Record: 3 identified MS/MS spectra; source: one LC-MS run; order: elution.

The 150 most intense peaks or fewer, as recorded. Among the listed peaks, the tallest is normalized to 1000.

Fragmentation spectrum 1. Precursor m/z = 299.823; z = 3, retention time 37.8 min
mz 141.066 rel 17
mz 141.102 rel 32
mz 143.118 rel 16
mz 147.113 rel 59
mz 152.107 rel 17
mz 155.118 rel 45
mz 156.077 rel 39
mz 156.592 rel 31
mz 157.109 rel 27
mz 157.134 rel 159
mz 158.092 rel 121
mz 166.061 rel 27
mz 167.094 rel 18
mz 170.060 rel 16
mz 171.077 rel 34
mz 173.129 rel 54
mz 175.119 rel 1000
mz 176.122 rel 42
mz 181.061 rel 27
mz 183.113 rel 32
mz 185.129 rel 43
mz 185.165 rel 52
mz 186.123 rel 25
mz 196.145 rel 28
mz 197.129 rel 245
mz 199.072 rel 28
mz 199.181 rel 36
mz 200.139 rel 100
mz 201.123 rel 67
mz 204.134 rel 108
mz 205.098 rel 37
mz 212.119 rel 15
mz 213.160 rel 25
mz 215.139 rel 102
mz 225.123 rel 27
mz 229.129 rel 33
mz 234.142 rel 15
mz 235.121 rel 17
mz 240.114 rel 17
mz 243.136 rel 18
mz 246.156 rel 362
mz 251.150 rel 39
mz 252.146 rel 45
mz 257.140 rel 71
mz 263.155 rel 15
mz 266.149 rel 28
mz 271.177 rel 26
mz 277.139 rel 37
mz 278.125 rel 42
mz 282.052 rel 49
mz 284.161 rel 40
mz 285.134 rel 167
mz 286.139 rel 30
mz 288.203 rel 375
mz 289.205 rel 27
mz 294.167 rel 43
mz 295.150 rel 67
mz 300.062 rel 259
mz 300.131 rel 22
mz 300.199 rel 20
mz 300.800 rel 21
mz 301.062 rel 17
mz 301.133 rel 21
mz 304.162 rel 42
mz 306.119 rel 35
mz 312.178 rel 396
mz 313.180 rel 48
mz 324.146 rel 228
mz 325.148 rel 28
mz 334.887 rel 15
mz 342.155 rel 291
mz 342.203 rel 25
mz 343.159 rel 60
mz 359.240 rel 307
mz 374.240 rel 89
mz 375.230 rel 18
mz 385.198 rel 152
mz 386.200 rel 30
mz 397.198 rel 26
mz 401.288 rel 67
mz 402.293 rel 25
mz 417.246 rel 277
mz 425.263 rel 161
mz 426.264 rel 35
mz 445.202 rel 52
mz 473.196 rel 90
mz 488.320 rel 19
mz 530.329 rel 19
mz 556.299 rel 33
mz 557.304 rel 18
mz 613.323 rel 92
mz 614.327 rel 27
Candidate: HFGMLHR - 99%
Formula: C40H60N14O8S; Bond coverage: 5 of 6
Fragment matches: y1 at 175.119 | y2 at 312.178 | b3 at 342.155 | b3-H2O at 324.146 | b2 at 285.134 | y3 at 425.263 | y1-NH3 at 158.092 | y5 at 613.323 | b4 at 473.196 | a2 at 257.140 | y2-NH3 at 295.150 | b3 M+1 at 343.159 | a4 at 445.202 | y2 M+1 at 313.180 | y2-H2O at 294.167 | y1 M+1 at 176.122 | int. LH at 251.150 | int. FG at 205.098 | y3 M+1 at 426.264 | y4 at 556.299 | y2²⁺ at 156.592 | b2 M+1 at 286.139 | b3-H2O M+1 at 325.148 | y5 M+1 at 614.327 | y1-H2O at 157.109 | y4 M+1 at 557.304

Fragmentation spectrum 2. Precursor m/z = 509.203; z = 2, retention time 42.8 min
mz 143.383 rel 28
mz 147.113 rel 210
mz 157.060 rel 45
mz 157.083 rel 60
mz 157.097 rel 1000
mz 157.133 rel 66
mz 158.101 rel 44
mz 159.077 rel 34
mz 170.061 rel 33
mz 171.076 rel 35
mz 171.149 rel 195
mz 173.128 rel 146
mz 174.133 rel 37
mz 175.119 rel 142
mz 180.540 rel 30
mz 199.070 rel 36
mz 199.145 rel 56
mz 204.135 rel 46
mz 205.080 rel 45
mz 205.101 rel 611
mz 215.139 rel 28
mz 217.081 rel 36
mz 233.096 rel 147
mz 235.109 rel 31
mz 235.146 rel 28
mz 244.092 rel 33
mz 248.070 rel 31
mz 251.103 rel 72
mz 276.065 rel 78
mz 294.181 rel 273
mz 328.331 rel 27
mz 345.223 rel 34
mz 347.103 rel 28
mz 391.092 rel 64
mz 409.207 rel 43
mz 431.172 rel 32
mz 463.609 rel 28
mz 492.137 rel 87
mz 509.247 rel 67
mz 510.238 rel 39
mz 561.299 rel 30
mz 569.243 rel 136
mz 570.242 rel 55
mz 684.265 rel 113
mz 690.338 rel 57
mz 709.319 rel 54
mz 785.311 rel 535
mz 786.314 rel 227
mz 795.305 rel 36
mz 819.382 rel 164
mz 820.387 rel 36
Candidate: TMTDC(cam)DFK - 99%
Formula: C41H64N10O16S2; Bond coverage: 6 of 7
Fragment matches: a2 at 205.101 | y6 at 785.311 | y2 at 294.181 | y6 M+1 at 786.314 | y1 at 147.113 | b2 at 233.096 | y4 at 569.243 | y5 at 684.265 | int. TDC(cam)D at 492.137 | int. DC(cam) at 276.065 | int. DC(cam)D at 391.092 | y4 M+1 at 570.242 | y3 at 409.207 | int. TD at 217.081 | int. TD-H2O at 199.070 | int. DC(cam)-CO at 248.070
Looks chimeric with: VVEESELGR, 2+, precursor 509.27. Ions: y1 at 175.119 | b2 at 199.145 | y3 at 345.223 | y5 at 561.299 | y6 at 690.338 | y7 at 819.382

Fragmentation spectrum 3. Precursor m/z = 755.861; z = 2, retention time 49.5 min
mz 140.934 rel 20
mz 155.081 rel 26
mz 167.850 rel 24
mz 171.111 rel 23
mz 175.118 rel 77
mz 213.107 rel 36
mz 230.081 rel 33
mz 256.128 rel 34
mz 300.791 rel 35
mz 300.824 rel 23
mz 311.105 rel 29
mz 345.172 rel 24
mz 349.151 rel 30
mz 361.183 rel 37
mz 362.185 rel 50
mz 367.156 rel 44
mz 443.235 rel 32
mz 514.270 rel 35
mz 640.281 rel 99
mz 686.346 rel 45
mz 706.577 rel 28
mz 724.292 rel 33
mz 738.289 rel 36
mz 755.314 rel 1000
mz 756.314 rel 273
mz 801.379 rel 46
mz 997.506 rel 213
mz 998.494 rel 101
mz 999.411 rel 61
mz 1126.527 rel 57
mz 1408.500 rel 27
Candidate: GPTEEPVDATAPGNR - 99%
Formula: C62H99N19O25; Bond coverage: 9 of 14
Fragment matches: y10 at 997.506 | y1 at 175.118 | y11 at 1126.527 | y8 at 801.379 | y7 at 686.346 | b4-H2O at 367.156 | y5 at 514.270 | b3 at 256.128 | y4 at 443.235 | b2 at 155.081

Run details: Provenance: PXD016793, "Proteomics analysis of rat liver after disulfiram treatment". Biological source: Rattus norvegicus. Conditions of this sample: strain: Sprague-Dawley; material: liver; treatment: disulfiram; dose: 100 mg/kg body weight; medium: standard diet; time: 12 weeks. Digest: trypsin. Precursors were fragmented using HCD; instrument: Q Exactive.